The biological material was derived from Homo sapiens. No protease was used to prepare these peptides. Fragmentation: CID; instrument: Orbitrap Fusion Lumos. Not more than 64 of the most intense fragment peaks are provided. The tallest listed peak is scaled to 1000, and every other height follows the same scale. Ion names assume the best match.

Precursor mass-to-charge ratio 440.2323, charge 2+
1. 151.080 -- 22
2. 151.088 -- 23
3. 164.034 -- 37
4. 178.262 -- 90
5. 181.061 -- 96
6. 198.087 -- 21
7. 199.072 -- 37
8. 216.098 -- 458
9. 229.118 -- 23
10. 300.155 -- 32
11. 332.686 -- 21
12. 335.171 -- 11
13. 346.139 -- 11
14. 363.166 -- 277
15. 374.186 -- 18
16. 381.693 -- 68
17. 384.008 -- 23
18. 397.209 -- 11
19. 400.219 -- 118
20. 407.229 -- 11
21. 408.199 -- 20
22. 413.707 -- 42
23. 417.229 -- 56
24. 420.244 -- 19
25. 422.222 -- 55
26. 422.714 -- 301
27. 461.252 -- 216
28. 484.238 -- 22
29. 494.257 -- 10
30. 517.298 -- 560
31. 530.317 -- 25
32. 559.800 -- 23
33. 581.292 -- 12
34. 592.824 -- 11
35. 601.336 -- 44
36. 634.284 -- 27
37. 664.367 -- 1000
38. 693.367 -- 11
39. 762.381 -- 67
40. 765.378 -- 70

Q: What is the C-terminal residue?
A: It is valine (V).

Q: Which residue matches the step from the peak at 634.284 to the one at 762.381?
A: Gap of 128.097 observed, consistent with residue mass 128.095 for lysine (K).

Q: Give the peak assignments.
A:
- 420.24: y4
- 517.30: y5
- 664.37: y6
- 332.69: y6 2+
- 216.10: b2
- 363.17: b3
- 634.28: b6
- 762.38: b7
- 381.69: b7 2+
- 198.09: b2-H2O
- 199.07: b2-NH3
- 346.14: b3-NH3
- 335.17: a3
- 400.22: internal-PSSK

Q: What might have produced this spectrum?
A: SQFPSSKV
Confidence: 0.99
Likely interfering peptide: VEAPPPSSP (2+, m/z 440.72): b2 229.12, b3 300.16, b4 397.21, y5 484.24, b5 494.26, y6 581.29, b8 765.38